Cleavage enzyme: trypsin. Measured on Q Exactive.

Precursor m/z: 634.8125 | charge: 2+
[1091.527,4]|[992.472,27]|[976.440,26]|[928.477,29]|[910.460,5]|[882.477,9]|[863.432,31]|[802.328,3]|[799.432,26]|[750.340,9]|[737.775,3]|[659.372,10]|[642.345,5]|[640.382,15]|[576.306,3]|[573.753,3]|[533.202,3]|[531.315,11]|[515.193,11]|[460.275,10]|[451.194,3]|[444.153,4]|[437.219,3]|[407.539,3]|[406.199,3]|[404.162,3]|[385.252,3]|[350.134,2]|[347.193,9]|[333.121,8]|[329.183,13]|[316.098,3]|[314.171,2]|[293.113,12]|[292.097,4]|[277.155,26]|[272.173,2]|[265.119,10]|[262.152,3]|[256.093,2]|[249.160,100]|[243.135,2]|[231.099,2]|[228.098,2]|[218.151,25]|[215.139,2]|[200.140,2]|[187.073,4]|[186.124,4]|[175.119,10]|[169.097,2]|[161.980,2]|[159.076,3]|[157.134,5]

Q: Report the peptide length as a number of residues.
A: It has 11 residues.

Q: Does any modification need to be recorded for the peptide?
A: Yes, the peptide carries oxidation on M5.

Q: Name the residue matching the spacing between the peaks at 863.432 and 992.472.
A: Observed difference: 129.040. Matching residue: glutamate (E). Residue mass: 129.043.

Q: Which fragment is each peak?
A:
  159.076 int EG-CO
  187.073 int EG
  200.140 y2-H2O
  215.139 int LE-CO
  218.151 y2
  243.135 int LE
  249.160 a2
  265.119 int YE-CO
  277.155 b2
  293.113 int YE
  314.171 int ALE
  329.183 y3-H2O
  333.121 int GM[Oxidation]Q
  347.193 y3
  350.134 int YEG
  404.162 int GM[Oxidation]QA
  406.199 b3
  460.275 y4
  531.315 y5
  642.345 y6-NH3
  659.372 y6
  799.432 y8-CH4SO
  863.432 y8
  928.477 y9-CH4SO
  992.472 y9

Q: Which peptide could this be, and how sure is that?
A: LYEGM[Oxidation]QALEAK, almost certain, 99%

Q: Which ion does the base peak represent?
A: Peak m/z 249.160 -> a2: the first 2 residues (LY), charge 1+, minus CO.

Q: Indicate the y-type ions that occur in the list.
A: y2, y3, y4, y5, y6, y8 and y9.

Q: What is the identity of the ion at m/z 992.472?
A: That's y9 at m/z 992.472, in other words the last 9 residues (EGMQALEAK), charge 1+.

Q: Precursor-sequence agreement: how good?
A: A theoretical m/z of 634.8132 puts the error at -1.1 ppm.